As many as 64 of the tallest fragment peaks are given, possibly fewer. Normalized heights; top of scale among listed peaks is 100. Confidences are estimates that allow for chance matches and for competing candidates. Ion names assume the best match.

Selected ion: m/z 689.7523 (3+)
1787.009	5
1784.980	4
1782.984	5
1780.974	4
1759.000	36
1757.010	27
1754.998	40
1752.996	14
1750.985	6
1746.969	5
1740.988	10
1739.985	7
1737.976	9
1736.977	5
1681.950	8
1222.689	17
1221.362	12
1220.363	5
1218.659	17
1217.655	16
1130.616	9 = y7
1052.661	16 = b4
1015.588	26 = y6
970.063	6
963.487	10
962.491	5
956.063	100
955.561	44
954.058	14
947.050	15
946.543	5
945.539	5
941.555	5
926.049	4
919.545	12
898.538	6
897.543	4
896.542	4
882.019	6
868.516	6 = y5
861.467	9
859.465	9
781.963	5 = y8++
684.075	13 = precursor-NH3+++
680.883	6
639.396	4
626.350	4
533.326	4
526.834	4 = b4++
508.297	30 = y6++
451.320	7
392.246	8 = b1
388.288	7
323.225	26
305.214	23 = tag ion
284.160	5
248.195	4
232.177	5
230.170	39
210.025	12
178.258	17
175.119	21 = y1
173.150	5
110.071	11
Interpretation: [TMTpro]-SLK[TMTpro]DFSSSK[TMTpro]R (0.99)
Elemental formula: C73[13C]21H158N18[15N]6O26 | Theoretical neutral mass: 2066.2306 Da | Precursor mass error: +2.2 ppm | Explained intensity: 19% | Bonds covered: 6 of 9 | Measured neutral mass: 2066.235 Da | Order not fixed by the main ion series: S6-K9

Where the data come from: The sample derives from Mus musculus. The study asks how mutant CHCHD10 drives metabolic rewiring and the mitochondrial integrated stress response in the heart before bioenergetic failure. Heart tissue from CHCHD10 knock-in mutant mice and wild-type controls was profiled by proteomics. The sample: material: heart. Digestion was done with trypsin. These are HCD spectra acquired on Orbitrap Fusion Lumos.